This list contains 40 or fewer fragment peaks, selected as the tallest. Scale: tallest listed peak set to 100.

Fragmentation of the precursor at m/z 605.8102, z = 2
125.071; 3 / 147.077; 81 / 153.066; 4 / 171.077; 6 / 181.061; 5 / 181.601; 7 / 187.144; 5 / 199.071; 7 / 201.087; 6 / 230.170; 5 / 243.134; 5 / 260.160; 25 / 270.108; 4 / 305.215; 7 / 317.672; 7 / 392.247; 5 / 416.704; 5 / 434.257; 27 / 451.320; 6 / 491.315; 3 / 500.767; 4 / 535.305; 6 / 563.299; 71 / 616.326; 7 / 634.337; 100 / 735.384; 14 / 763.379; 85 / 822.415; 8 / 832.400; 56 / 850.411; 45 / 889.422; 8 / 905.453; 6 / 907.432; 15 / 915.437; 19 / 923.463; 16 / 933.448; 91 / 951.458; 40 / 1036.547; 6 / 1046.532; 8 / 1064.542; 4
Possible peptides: {"(+304.21)-EEAESTLQ": 0.99}
PTMs: a TMTpro tag on the N-terminus
Calculated monoisotopic mass: 1209.6050 Da
Mass error: +0.7 ppm
Share of listed intensity explained: 85%
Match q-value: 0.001
Specificity: one end was not made by the enzyme
Residues the ladder does not order: none
Fragment ions:
- 147.08: y1+
- 260.16: y2+
- 434.26: b1+
- 563.30: b2+
- 634.34: b3+
- 763.38: b4+
- 850.41: b5+
- 951.46: b6+
- 1064.54: b7+
- 243.13: y2-NH3+
- 616.33: b3-H2O+
- 832.40: b5-H2O+
- 933.45: b6-H2O+
- 1046.53: b7-H2O+
- 535.31: a2+
- 735.38: a4+
- 822.42: a5+
- 923.46: a6+
- 1036.55: a7+
- 201.09: EA internal
- 305.22: cleaved tag

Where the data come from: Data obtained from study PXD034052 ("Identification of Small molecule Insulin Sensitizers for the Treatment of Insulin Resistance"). Taxonomy: Mus musculus. Experimental condition: multiplex: pooled TMTpro-16plex channels of mixed experimental conditions. Enzyme: trypsin. Instrument = Orbitrap Eclipse; fragmentation = HCD.